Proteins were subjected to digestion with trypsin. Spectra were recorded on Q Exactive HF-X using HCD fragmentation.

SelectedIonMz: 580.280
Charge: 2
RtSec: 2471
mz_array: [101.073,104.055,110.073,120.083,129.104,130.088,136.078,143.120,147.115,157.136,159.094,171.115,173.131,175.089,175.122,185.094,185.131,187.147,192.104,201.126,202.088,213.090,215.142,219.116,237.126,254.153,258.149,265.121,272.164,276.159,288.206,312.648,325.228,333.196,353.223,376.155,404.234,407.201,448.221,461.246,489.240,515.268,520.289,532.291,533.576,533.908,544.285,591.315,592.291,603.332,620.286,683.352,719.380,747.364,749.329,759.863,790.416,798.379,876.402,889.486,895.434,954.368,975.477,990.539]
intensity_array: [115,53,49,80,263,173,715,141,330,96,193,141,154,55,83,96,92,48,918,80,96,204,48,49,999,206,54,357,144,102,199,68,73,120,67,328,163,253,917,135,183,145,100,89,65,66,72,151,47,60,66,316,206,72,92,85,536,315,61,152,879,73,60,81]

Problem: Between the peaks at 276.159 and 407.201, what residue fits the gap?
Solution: A residue mass of 131.040, that of methionine (M), matches the observed gap of 131.042.

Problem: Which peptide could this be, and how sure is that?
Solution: YTPDYIMEK
Posterior probability: 99%

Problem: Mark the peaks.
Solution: immonium M = 104.055; y1-H2O+ = 129.104; y1-NH3+ = 130.088; immonium Y = 136.078; y1+ = 147.115; PD-CO internal = 185.094; PD internal = 213.090; a2+ = 237.126; y2-H2O+ = 258.149; b2+ = 265.121; y2+ = 276.159; PDY internal = 376.155; y3+ = 407.201; y7++ = 448.221; PDYI internal = 489.240; y4+ = 520.289; PDYIM internal = 620.286; y5+ = 683.352; PDYIME internal = 749.329; y6+ = 798.379; y7+ = 895.434
Another precursor seems to contribute: GLTVAQSTDLR (2+), giving b2+ = 171.115; y1+ = 175.122; b3+ = 272.164; y2+ = 288.206; y5+ = 591.315; y6+ = 719.380; y7+ = 790.416; y8+ = 889.486; y9+ = 990.539